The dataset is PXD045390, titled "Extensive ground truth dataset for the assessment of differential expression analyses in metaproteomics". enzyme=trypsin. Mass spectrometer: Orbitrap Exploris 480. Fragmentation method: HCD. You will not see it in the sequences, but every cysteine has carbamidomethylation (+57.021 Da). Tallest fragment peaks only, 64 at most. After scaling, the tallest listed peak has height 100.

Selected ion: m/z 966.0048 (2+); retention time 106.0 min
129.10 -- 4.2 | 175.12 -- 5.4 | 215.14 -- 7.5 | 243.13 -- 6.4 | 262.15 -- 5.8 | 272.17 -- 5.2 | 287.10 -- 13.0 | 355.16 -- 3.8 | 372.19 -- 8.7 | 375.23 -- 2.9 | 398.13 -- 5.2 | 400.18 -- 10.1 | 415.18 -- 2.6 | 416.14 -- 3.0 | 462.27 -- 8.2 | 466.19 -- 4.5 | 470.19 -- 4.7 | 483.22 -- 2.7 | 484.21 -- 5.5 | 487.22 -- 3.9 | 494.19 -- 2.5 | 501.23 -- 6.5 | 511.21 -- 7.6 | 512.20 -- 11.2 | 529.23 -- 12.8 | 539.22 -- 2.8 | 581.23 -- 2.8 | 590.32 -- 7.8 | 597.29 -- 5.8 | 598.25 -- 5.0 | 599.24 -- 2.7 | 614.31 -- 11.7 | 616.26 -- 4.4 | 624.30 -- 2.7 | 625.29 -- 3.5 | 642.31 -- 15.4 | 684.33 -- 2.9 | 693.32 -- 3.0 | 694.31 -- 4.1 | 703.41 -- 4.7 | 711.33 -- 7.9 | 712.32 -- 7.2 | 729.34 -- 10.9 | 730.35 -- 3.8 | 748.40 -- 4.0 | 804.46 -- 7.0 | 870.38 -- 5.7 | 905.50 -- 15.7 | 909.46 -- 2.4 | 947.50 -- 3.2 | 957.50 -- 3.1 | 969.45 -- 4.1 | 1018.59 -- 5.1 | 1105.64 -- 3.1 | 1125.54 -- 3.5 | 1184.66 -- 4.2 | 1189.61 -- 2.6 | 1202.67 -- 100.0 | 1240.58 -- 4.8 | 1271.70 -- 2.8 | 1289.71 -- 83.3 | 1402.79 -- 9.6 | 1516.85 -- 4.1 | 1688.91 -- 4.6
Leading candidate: IEN[Deamidated]GNISPSLTTLQSLSR, high
Precursor mass error: -2.9 ppm | Explained intensity: 78% | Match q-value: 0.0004 | Precursor neutral mass: 1929.995 Da | Residues the ladder does not order: N3-G4, P8-S9
Peak labels: y1 175.12; a2 215.14; b2 243.13; y2 262.15; int. N[Deamidated]GN 287.10; int. GNIS 372.19; y3 375.23; int. N[Deamidated]GNI 400.18; b4 415.18; int. EN[Deamidated]GN 416.14; y4 462.27; a5 501.23; b5-H2O 511.21; b5-NH3 512.20; b5 529.23; y5 590.32; a6 614.31; b6-H2O 624.30; b6 642.31; y6 703.41; b7-H2O 711.33; b7-NH3 712.32; b7 729.34; y7 804.46; y8 905.50; y17(2+) 909.46; p-NH3(2+) 957.50; y9 1018.59; y11-H2O 1184.66; y11 1202.67; y12-H2O 1271.70; y12 1289.71; y13 1402.79; y14 1516.85